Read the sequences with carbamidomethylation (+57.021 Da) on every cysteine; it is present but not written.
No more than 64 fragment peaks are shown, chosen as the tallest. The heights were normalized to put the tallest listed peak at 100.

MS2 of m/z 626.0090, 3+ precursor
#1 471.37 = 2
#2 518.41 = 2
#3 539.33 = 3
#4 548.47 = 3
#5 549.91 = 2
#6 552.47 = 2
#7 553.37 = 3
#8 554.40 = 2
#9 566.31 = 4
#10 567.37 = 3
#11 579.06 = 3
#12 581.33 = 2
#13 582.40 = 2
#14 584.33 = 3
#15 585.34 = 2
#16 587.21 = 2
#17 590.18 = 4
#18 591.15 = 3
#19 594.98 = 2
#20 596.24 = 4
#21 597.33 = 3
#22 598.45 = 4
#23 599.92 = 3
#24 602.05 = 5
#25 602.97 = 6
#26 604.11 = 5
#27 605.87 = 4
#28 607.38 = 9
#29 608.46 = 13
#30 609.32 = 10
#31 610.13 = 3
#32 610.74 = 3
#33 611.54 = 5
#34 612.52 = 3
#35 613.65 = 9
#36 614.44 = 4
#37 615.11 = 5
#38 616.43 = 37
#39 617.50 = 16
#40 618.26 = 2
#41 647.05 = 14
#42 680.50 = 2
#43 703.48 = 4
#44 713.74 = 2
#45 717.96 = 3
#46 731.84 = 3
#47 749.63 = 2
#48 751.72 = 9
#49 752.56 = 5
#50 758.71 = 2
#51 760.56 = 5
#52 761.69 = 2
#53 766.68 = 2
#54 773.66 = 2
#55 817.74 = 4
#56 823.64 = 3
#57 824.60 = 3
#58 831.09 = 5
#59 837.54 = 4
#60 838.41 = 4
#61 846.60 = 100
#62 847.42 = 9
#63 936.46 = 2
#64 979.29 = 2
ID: ALGDNISTSGPPSLPPKPK
Reliability: confident
Elemental formula: C83H138N22O27
Error: -2.7 ppm
Intensity explained: 32%
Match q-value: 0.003
Taxon: Magallana gigas
Measured neutral mass: 1875.005 Da
Interpreted peaks: 846.60 y17 2+ | 647.05 y13 2+ or b14-H2O 2+ | 751.72 y15-H2O 2+ | 584.33 b6

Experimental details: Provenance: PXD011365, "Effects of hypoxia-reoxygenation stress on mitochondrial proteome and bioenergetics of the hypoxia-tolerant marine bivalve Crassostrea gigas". The sample comes from Magallana gigas. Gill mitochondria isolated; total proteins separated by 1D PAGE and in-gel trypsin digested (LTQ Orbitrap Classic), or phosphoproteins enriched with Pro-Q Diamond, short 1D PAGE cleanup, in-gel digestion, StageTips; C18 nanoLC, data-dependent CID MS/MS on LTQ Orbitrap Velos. Recorded for this sample: material: gill mitochondria; extract: phosphoprotein-enriched mitochondrial proteins. Digestion of the proteins employed trypsin. Fragmentation used: CID. The fragment scans are low resolution (about ±0.5 m/z).